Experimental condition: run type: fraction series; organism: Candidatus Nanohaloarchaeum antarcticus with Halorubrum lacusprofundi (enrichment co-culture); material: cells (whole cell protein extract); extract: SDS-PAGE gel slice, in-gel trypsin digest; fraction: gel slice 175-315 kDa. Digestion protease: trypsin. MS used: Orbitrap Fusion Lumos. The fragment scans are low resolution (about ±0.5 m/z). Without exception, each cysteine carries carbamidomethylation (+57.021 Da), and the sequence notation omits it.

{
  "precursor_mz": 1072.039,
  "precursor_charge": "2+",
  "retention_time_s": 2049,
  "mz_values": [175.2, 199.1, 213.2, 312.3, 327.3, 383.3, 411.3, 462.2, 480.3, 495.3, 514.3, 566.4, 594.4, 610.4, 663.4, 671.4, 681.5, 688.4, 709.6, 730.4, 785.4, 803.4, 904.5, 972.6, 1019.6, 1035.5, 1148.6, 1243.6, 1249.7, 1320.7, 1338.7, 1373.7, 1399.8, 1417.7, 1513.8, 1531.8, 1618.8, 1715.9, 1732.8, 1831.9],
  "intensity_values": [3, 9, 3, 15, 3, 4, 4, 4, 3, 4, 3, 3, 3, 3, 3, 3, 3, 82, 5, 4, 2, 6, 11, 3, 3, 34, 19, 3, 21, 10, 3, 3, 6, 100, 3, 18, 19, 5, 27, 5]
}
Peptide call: VVLVNSNPATIMTDPETADR
P(correct): 0.99
Other possibilities: none
Formula: C90H151N25O33S; Theoretical neutral mass: 2142.0627 Da; Intensity explained: 89%; Backbone bonds with an ion: 15 of 19; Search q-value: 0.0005; Order not fixed by the main ion series: P15-E16, T17-D19
Matched peaks: 1417.7 = y13 | 688.4 = y6 | 1035.5 = y9 | 1732.8 = y16 | 1249.7 = y11 | 1148.6 = y10 | 1618.8 = y15 | 1531.8 = y14 | 312.3 = b3 | 904.5 = y8 | 1320.7 = y12 | 199.1 = b2 | 803.4 = y7 | 1399.8 = y13-H2O | 1831.9 = y17 | 1715.9 = y16-NH3 | 462.2 = y4 | 411.3 = b4 | 383.3 = a4 | 671.4 = y6-NH3 | 1513.8 = y14-H2O | 175.2 = y1 | 594.4 = b6-H2O | 785.4 = y7-H2O